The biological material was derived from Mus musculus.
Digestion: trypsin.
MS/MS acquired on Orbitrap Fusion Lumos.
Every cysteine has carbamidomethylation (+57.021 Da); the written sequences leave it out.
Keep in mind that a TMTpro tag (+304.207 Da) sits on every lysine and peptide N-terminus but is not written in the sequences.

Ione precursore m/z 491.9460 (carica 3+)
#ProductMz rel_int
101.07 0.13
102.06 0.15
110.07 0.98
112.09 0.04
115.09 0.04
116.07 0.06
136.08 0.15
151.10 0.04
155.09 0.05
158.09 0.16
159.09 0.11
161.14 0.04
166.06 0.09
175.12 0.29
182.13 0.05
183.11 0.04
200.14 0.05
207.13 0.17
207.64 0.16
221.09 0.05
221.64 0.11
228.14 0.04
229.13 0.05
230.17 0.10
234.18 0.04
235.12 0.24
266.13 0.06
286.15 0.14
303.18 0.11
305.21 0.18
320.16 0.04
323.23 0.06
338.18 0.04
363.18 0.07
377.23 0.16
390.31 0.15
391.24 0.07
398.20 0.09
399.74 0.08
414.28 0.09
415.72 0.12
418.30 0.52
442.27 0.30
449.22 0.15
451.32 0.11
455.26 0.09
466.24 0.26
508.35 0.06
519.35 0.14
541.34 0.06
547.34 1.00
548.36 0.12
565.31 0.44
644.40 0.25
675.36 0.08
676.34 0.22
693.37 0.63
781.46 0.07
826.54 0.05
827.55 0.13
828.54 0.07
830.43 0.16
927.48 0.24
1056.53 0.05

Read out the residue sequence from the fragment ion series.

Precursor at m/z 491.9460 and 3+, hence neutral mass 1472.816 Da.

In the y series, reading runs from the C-terminus and begins at water plus a proton (19.018):
y1 175.12: +156.10 = R
y(n) 303.18: +128.06 = a mass that would fit Q, or A + G
y(n) 466.24: +163.06 = Y
y(n) 565.31: +99.07 = V
y(n) 693.37: +128.06 = Q
y(n) 830.43: +137.06 = H
y(n) 927.48: +97.05 = P
y(n) 1056.53: +129.05 = E
From the end of the y ladder to the whole peptide (MH+): 417.29 = L/I with the terminal +304.21

b ladder (N-terminus first), start = proton (1.007):
b1 418.30: +417.29 = L/I with the terminal +304.21
b2 547.34: +129.04 = E
b3 644.40: +97.06 = P
b4 781.46: +137.06 = H

Together the steps give LEPHQVY[128.06 Da]R, with each open stretch written as its mass. Each L may be isoleucine.

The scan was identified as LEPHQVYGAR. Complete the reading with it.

Gap 128.06 -> GA (128.059)
Peptide mass: 1472.806 Da (calculated).

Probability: 0.99
Peak identities:
175.12 y1
303.18 y3
466.24 y4
565.31 y5
693.37 y6
830.43 y7
415.72 y7(2+)
927.48 y8
1056.53 y9
418.30 b1
547.34 b2
644.40 b3
781.46 b4
455.26 b5(2+)
158.09 y1-17
229.13 y2-17
286.15 y3-17
449.22 y4-17
676.34 y6-17
390.31 a1
519.35 a2
200.14 int(QV-28)
207.13 int(PH-28)
221.09 int(YG)
228.14 int(QV)
235.12 int(PH)
266.13 int(HQ)
320.16 int(VYG)
363.18 int(PHQ)
101.07 imm(Q)
102.06 imm(E)
110.07 imm(H)
112.09 imm(R-17)
136.08 imm(Y)
305.21 tag ion